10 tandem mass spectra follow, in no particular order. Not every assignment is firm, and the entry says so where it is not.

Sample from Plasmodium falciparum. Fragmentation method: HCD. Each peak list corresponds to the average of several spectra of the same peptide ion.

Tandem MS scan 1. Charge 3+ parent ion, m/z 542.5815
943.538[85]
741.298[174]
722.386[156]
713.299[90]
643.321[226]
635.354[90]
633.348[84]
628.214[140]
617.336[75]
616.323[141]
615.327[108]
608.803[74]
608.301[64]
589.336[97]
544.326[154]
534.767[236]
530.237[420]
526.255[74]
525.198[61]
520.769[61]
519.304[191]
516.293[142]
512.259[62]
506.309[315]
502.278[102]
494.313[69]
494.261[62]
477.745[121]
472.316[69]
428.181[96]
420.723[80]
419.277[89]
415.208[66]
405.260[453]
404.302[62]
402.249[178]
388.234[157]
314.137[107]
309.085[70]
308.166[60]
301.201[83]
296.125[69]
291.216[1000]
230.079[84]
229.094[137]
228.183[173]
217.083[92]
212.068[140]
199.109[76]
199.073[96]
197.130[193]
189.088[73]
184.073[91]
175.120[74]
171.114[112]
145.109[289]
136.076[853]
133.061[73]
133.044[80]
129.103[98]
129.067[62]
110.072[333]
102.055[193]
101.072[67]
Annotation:
291.216 → y1 +K[iTRAQ4plex]
419.277 → y2 +Q
506.309 → y3 +S
635.354 → y4 +E
722.386 → y5 +S
628.214 → b4
741.298 → b5 +I
402.249 → y2-NH3
617.336 → y4-H2O
415.208 → b3-H3PO4
530.237 → b4-H3PO4
643.321 → b5-H3PO4
713.299 → a5
101.072 → immonium Q
102.055 → immonium E
136.076 → immonium Y
145.109 → cleaved tag
Putative peptide: [iTRAQ4plex]-SNS[Phospho]DIYSESQK[iTRAQ4plex]
ID confidence: 0.75
Other possibilities: [iTRAQ4plex]-S[Phospho]NSDIYSESQK[iTRAQ4plex] (confidence 0.25)
The site of the modification is ambiguous.
Organism: Plasmodium falciparum

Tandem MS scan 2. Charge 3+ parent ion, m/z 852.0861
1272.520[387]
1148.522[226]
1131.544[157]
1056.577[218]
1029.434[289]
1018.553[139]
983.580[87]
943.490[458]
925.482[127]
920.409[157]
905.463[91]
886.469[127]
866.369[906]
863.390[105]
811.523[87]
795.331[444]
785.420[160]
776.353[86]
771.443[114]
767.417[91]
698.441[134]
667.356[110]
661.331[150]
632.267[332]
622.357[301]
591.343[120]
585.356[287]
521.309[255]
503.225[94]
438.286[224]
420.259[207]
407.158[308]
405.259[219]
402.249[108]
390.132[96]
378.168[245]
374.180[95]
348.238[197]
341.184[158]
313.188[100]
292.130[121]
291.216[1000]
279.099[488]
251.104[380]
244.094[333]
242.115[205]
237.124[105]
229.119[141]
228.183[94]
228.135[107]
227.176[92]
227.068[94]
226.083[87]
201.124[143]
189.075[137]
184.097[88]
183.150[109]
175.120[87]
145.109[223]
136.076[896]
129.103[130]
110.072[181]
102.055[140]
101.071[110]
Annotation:
291.216 → y1 +K[iTRAQ4plex]
420.259 → y2 +E
521.309 → y3 +T
622.357 → y4 +T
785.420 → y5 +Y
886.469 → y6 +T
943.490 → y7 +G
1056.577 → y8 +L
374.180 → b2 +[iTRAQ4plex]-ND
503.225 → b3 +E
632.267 → b4 +E
795.331 → b5 +Y
866.369 → b6 +A
1029.434 → b7 +Y
1272.520 → b9 +QD
402.249 → y2-H2O
767.417 → y5-H2O
925.482 → y7-H2O
201.124 → internal-DL-CO
227.176 → internal-LI
229.119 → internal-DL
244.094 → internal-QD
292.130 → internal-YQ
407.158 → internal-YQD
101.071 → immonium Q
102.055 → immonium E
136.076 → immonium Y
145.109 → cleaved tag
Putative peptide: [iTRAQ4plex]-NDEEYAYQDLILGTYTTEK[iTRAQ4plex]
ID confidence: 0.99
Other possibilities: none
Formula: C108[13C]6H172N24[15N]2O40

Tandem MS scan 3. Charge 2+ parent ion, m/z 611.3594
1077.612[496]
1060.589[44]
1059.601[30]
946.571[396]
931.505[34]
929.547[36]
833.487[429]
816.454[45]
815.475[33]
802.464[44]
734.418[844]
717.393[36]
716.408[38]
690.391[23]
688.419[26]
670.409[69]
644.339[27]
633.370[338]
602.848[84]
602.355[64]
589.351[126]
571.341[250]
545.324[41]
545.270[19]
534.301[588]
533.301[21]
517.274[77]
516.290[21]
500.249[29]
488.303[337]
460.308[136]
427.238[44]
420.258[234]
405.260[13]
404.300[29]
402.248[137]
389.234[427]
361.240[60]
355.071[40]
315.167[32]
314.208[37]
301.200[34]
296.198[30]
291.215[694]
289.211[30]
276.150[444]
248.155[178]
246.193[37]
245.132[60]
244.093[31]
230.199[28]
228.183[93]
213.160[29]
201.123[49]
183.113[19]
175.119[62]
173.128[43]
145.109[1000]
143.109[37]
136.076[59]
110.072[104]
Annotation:
291.215 → y1 +K[iTRAQ4plex]
420.258 → y2 +E
534.301 → y3 +N
633.370 → y4 +V
734.418 → y5 +T
833.487 → y6 +V
946.571 → y7 +L
276.150 → b1 +[iTRAQ4plex]-M
389.234 → b2 +L
488.303 → b3 +V
589.351 → b4 +T
688.419 → b5 +V
802.464 → b6 +N
931.505 → b7 +E
402.248 → y2-H2O
516.290 → y3-H2O
517.274 → y3-NH3
716.408 → y5-H2O
717.393 → y5-NH3
815.475 → y6-H2O
816.454 → y6-NH3
929.547 → y7-NH3
571.341 → b4-H2O
670.409 → b5-H2O
248.155 → a1
361.240 → a2
460.308 → a3
602.355 → prec-H2O(2+)
602.848 → prec-NH3(2+)
173.128 → internal-VT-CO
183.113 → internal-VT-H2O
201.123 → internal-VT
213.160 → internal-LV
244.093 → internal-NE
296.198 → internal-LVT-H2O
314.208 → internal-LVT
315.167 → internal-TVN
145.109 → cleaved tag
Putative peptide: [iTRAQ4plex]-MLVTVNEK[iTRAQ4plex]
ID confidence: 0.99
Other possibilities: none
Formula: C48[13C]6H96N12[15N]2O15S

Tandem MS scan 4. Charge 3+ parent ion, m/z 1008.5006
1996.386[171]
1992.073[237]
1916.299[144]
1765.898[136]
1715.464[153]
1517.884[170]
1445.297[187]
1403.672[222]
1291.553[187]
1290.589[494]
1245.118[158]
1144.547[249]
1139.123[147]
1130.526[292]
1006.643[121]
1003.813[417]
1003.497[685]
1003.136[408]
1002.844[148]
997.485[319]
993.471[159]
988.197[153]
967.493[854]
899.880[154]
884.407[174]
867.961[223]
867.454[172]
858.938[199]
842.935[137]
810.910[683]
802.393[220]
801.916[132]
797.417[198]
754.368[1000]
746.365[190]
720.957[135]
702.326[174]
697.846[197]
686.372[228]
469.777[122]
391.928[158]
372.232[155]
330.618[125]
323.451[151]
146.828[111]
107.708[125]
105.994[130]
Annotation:
967.493 → y8
1130.526 → y9 +Y
1290.589 → y10 +C[Carbamidomethyl]
1403.672 → y11 +I
702.326 → y11(2+)
372.232 → b2 +[iTRAQ4plex]-NI
754.368 → b12(2+)
810.910 → b13(2+) +I
867.454 → b14(2+) +I
801.916 → b13-H2O(2+)
802.393 → b13-NH3(2+)
858.938 → b14-NH3(2+)
1002.844 → prec-NH3(3+)
867.961 → b14(2+) M+1
Putative peptide: [iTRAQ4plex]-NIVTNVHNENNNIIC[Carbamidomethyl]YPNIEHTTR
ID confidence: 0.90
Other possibilities: none
Formula: C125[13C]3H203N40[15N]O42S

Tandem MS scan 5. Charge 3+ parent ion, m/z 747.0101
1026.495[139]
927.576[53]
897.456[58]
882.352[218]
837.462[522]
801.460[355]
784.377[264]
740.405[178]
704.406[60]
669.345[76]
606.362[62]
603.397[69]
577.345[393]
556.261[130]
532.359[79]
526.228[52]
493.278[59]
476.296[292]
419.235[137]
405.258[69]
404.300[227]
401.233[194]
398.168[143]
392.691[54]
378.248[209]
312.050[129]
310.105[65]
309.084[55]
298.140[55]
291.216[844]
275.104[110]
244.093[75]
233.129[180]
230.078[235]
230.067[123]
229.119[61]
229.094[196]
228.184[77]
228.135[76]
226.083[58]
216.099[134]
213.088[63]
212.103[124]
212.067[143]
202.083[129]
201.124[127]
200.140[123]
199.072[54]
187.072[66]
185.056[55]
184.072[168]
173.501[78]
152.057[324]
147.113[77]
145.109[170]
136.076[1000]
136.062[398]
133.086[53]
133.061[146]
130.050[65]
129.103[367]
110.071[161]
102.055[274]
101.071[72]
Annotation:
291.216 → y1 +K[iTRAQ4plex]
476.296 → y3 +GQ
577.345 → y4 +T
740.405 → y5 +Y
837.462 → y6 +P
419.235 → y6(2+)
882.352 → b6
556.261 → b4-H3PO4
669.345 → b5-H3PO4
784.377 → b6-H3PO4
897.456 → b7-H3PO4
1026.495 → b8-H3PO4
101.071 → immonium Q
102.055 → immonium E
136.076 → immonium Y
145.109 → cleaved tag
Putative peptide: [iTRAQ4plex]-NNNS[Phospho]IDLEYDPYTGQK[iTRAQ4plex]
ID confidence: 0.99
Other possibilities: none
Formula: C88[13C]6H144N23[15N]2O36P

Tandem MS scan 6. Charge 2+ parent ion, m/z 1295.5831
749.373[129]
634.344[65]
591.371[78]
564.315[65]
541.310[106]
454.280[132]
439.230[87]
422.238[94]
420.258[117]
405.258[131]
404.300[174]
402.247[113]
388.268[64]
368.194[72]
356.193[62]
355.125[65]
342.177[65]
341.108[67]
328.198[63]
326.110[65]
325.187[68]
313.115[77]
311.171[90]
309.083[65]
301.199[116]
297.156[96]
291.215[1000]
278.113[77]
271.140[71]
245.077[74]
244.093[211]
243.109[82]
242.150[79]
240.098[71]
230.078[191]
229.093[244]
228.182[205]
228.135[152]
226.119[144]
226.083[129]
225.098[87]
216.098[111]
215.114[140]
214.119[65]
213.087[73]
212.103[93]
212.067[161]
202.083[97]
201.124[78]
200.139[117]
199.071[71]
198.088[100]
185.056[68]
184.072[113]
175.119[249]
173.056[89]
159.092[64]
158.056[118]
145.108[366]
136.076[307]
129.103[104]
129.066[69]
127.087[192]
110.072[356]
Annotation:
291.215 → y1 +K[iTRAQ4plex]
454.280 → y2 +Y
541.310 → y3 +S
634.344 → b4
749.373 → b5 +D
136.076 → immonium Y
145.108 → cleaved tag
Putative peptide: [iTRAQ4plex]-RAFDDAIT[Phospho]EFDNVSEDSYK[iTRAQ4plex]
ID confidence: 0.65
Other possibilities: [iTRAQ4plex]-RAFDDAITEFDNVS[Phospho]EDSYK[iTRAQ4plex] (confidence 0.25)
The site of the modification is ambiguous.
Organism: Plasmodium falciparum

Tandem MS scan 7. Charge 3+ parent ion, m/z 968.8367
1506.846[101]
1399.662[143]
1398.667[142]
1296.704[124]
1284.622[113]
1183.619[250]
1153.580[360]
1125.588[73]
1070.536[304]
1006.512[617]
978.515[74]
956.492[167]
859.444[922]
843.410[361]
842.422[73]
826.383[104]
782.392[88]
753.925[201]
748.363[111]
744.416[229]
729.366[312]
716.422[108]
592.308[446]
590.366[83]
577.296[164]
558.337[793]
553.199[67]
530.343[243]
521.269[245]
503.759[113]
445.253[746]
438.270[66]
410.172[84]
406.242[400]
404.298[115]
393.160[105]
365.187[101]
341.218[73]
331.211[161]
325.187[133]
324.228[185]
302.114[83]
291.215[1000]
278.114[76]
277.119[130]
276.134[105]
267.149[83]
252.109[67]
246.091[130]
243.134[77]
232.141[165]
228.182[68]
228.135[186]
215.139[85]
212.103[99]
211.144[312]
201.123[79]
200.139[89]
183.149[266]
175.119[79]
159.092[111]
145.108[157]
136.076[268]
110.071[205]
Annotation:
291.215 → y1 +K[iTRAQ4plex]
406.242 → y2 +D
521.269 → y3 +D
592.308 → y4 +A
729.366 → y5 +H
365.187 → y5(2+)
843.410 → y6 +N
956.492 → y7 +I
1070.536 → y8 +N
1183.619 → y9 +L
1296.704 → y10 +L
1506.846 → y12 +PL
753.925 → y12(2+)
232.141 → b1 +[iTRAQ4plex]-S
331.211 → b2 +V
445.253 → b3 +N
558.337 → b4 +L
744.416 → b5 +W
859.444 → b6 +D
1006.512 → b7 +F
1153.580 → b8 +F
1284.622 → b9 +M
1398.667 → b10 +N
826.383 → y6-NH3
842.422 → b6-NH3
530.343 → a4
716.422 → a5
978.515 → a7
1125.588 → a8
183.149 → internal-PL-CO
200.139 → internal-NL-CO
211.144 → internal-PL
212.103 → internal-NP
228.135 → internal-NL
246.091 → internal-MN
252.109 → internal-NH
302.114 → internal-WD
324.228 → internal-PLL
325.187 → internal-NPL
341.218 → internal-LLN
393.160 → internal-FMN
410.172 → internal-DFF
438.270 → internal-NPLL
110.071 → immonium H
159.092 → immonium W
145.108 → cleaved tag
1399.662 → b10 M+1
Putative peptide: [iTRAQ4plex]-SVNLWDFFMNPLLLNINHADDK[iTRAQ4plex]
ID confidence: 0.99
Other possibilities: none
Formula: C128[13C]6H202N32[15N]2O36S

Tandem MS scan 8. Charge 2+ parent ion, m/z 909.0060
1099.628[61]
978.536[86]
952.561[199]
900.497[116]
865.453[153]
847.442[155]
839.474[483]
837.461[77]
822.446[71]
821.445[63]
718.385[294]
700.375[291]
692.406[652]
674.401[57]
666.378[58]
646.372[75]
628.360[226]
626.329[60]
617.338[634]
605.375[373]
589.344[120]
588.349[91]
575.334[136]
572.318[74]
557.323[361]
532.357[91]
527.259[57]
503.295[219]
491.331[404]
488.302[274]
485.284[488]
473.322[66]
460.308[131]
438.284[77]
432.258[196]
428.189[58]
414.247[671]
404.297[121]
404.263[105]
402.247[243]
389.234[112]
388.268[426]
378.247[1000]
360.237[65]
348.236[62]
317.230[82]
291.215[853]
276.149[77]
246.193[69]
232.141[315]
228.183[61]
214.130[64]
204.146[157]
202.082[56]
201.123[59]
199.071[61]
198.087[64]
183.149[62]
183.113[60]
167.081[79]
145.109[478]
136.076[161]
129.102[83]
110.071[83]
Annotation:
291.215 → y1 +K[iTRAQ4plex]
378.247 → y2 +S
491.331 → y3 +L
605.375 → y4 +N
692.406 → y5 +S
839.474 → y6 +F
952.561 → y7 +L
1099.628 → y8 +F
232.141 → b1 +[iTRAQ4plex]-S
432.258 → b3 +IS
503.295 → b4 +A
617.338 → b5 +N
718.385 → b6 +T
865.453 → b7 +F
978.536 → b8 +L
360.237 → y2-H2O
473.322 → y3-H2O
588.349 → y4-NH3
674.401 → y5-H2O
822.446 → y6-NH3
414.247 → b3-H2O
485.284 → b4-H2O
700.375 → b6-H2O
847.442 → b7-H2O
204.146 → a1
317.230 → a2
404.263 → a3
589.344 → a5
837.461 → a7
900.497 → prec-NH3(2+)
183.113 → internal-IS-H2O
201.123 → internal-IS
202.082 → internal-SN
145.109 → cleaved tag
Putative peptide: [iTRAQ4plex]-SISANTFLFSNLSK[iTRAQ4plex]
ID confidence: 0.99
Other possibilities: none
Formula: C77[13C]6H133N19[15N]2O24

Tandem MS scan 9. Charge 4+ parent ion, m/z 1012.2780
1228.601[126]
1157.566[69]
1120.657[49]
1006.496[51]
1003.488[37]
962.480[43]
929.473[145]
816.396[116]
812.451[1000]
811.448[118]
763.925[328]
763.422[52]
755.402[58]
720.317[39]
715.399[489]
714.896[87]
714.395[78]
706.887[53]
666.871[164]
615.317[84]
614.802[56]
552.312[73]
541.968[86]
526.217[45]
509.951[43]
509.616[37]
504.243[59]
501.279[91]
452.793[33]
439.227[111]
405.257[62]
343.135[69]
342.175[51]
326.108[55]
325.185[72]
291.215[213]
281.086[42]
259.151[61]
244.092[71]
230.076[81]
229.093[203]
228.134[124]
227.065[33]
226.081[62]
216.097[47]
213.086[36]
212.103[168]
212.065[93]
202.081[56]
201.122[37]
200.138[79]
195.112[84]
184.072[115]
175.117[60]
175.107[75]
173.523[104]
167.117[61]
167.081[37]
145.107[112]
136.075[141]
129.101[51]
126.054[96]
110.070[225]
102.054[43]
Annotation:
291.215 → y1 +K[iTRAQ4plex]
405.257 → y2 +N
452.793 → y5(2+) +INK[iTRAQ4plex]
1120.657 → y7 +TD
666.871 → y9(2+) +PD
715.399 → y10(2+) +P
763.925 → y11(2+) +P
509.616 → y11(3+)
812.451 → y12(2+) +P
541.968 → y12(3+)
259.151 → b1 +[iTRAQ4plex]-N
501.279 → b3 +IE
615.317 → b4 +N
816.396 → b6 +SN
929.473 → b7 +L
1157.566 → b9 +NN
1228.601 → b10 +A
552.312 → y7-NH3(2+)
706.887 → y10-NH3(2+)
167.117 → internal-PP-CO
184.072 → internal-NS-H2O
195.112 → internal-PP
200.138 → internal-NL-CO
202.081 → internal-NS
212.103 → internal-PN
213.086 → internal-PD
216.097 → internal-EN-CO
226.081 → internal-EN-H2O
228.134 → internal-NL
229.093 → internal-NN
244.092 → internal-EN
325.185 → internal-PNI
342.175 → internal-NLN
343.135 → internal-NNN
439.227 → internal-PNIN
504.243 → internal-PPPPD
526.217 → internal-PPDTD
102.054 → immonium E
145.107 → cleaved tag
509.951 → y11(3+) M+1
Putative peptide: [iTRAQ4plex]-NIENSNLNNAPNINITSNNNIPPPPDTDINK[iTRAQ4plex]NK[iTRAQ4plex]
ID confidence: 0.90
Other possibilities: none
Formula: C163[13C]9H281N50[15N]3O59

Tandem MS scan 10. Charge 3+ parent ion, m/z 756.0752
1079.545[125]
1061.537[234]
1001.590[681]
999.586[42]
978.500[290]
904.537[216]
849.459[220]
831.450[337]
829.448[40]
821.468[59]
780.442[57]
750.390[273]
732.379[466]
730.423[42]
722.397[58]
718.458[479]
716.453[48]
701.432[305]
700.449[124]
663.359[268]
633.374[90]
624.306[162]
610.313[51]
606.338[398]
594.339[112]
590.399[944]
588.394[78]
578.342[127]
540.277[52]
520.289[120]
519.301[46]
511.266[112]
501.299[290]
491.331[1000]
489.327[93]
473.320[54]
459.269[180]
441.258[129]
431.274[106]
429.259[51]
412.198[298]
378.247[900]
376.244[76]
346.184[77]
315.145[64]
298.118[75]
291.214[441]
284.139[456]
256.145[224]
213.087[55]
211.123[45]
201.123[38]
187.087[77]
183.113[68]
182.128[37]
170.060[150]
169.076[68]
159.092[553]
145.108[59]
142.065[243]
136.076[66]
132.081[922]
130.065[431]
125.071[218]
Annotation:
291.214 → y1 +K[iTRAQ4plex]
378.247 → y2 +S
491.331 → y3 +L
590.399 → y4 +V
718.458 → y5 +Q
904.537 → y6 +W
1001.590 → y7 +P
501.299 → y7(2+)
594.339 → y8(2+) +W
346.184 → b2 +[iTRAQ4plex]-NS
459.269 → b3 +L
606.338 → b4 +F
663.359 → b5 +G
750.390 → b6 +S
849.459 → b7 +V
978.500 → b8 +E
1079.545 → b9 +T
473.320 → y3-H2O
700.449 → y5-H2O
701.432 → y5-NH3
441.258 → b3-H2O
732.379 → b6-H2O
831.450 → b7-H2O
1061.537 → b9-H2O
431.274 → a3
578.342 → a4
722.397 → a6
821.468 → a7
183.113 → internal-SL-H2O
201.123 → internal-SL
256.145 → internal-WP-CO
284.139 → internal-WP
315.145 → internal-WQ
412.198 → internal-PWQ
511.266 → internal-PWQV
159.092 → immonium W
145.108 → cleaved tag
Putative peptide: [iTRAQ4plex]-NSLFGSVETWPWQVLSK[iTRAQ4plex]
ID confidence: 0.99
Other possibilities: none
Formula: C101[13C]6H160N24[15N]2O28